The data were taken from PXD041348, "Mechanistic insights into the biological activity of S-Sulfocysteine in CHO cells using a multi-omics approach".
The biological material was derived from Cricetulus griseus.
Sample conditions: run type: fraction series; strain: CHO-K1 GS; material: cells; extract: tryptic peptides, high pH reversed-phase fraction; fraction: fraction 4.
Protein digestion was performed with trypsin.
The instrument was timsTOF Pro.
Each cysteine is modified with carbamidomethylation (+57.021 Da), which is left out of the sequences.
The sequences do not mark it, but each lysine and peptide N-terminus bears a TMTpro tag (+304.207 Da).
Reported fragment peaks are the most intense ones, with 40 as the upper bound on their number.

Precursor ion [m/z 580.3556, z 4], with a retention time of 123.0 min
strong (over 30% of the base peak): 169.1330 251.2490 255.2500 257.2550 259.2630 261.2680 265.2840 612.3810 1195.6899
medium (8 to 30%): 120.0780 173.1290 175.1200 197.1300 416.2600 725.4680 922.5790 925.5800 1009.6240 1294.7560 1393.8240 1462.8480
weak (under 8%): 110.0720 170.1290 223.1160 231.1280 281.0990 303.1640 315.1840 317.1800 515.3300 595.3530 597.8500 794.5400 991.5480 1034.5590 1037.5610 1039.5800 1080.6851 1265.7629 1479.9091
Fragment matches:
| m/z | ion |
|---|---|
| 175.12 | y1 |
| 416.26 | y3 |
| 515.33 | y4 |
| 612.38 | y5 |
| 725.47 | y6 |
| 925.58 | y8 |
| 794.54 | b2 |
| 1009.62 | b4 |
| 1195.69 | b6 |
| 1294.76 | b7 |
| 1393.82 | b8 |
| 595.35 | y5-NH3 |
| 1462.85 | b9-H2O |
Peptide call: KGQSADVVSIIPVLQR [confident, 99%]
PTMs: only the fixed ones
Molecular formula: C91[13C]14H182N24[15N]4O29
Monoisotopic mass: 2317.3979 Da
Bond coverage: 10 of 15
Order taken from the database: K1-G2, Q3-S4, A5-D6, S9-I10, L14-Q15